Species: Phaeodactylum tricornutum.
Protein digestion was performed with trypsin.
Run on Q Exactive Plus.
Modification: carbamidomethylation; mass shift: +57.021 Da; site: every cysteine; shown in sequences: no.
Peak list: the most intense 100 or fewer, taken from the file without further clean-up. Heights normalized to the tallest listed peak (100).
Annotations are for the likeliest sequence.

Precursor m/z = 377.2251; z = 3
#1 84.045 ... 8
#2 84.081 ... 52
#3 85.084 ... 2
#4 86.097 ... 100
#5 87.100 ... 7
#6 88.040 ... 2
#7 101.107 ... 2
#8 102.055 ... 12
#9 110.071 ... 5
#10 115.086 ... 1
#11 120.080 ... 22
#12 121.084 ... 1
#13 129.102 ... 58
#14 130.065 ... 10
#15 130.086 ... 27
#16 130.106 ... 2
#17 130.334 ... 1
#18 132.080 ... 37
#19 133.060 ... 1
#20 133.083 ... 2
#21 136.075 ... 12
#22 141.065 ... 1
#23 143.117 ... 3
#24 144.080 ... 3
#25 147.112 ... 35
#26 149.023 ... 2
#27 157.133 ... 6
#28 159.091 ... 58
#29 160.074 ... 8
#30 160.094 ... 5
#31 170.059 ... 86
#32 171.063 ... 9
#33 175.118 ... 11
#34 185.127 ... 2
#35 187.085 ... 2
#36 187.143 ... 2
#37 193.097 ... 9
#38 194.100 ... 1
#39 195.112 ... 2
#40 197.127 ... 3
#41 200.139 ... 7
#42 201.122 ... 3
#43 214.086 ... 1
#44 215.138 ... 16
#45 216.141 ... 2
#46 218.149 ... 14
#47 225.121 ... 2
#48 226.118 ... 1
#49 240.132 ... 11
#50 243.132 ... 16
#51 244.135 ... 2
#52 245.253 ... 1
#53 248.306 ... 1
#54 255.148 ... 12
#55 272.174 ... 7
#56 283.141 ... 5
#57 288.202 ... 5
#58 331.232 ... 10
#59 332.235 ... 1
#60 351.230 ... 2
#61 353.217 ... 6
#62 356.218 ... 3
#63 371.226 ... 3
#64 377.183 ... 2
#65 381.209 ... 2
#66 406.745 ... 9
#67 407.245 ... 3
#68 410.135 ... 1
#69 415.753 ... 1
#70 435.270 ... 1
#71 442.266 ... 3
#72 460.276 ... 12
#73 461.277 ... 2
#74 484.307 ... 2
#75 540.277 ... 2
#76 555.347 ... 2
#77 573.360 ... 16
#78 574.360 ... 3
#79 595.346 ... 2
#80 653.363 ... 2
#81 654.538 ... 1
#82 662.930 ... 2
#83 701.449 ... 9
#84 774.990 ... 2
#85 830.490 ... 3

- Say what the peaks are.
  y1 at 147.112, y2 at 218.149, y3 at 331.232, y4 at 460.276, y5 at 573.360, y6 at 701.449, y6^2 at 351.230, y7 at 830.490, y7^2 at 415.753, y1-H2O at 129.102, y1-NH3 at 130.086, y2-H2O at 200.139, y2-NH3 at 201.122, y4-H2O at 442.266, y5-H2O at 555.347, y7-H2O^2 at 406.745, b4-NH3 at 540.277, b5-NH3 at 653.363, a2 at 272.174, p-H2O^3 at 371.226, int LA-CO at 157.133, int LA at 185.127, int LE-CO at 215.138, int LE-H2O at 225.121, int LE at 243.132, int IEL at 356.218, immonium E-H2O at 84.045, immonium K-NH3 at 84.081, immonium L/I at 86.097, immonium K at 101.107, immonium E at 102.055, immonium W at 159.091, immonium K-NH3 isotope at 85.084, immonium L/I isotope at 87.100, y1-H2O isotope at 130.106, immonium W isotope at 160.094, int LE-CO isotope at 216.141, int LE isotope at 244.135, y3 isotope at 332.235, y7-H2O^2 isotope at 407.245, y4 isotope at 461.277, y5 isotope at 574.360

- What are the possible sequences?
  {"WLEKIELAK": 0.99}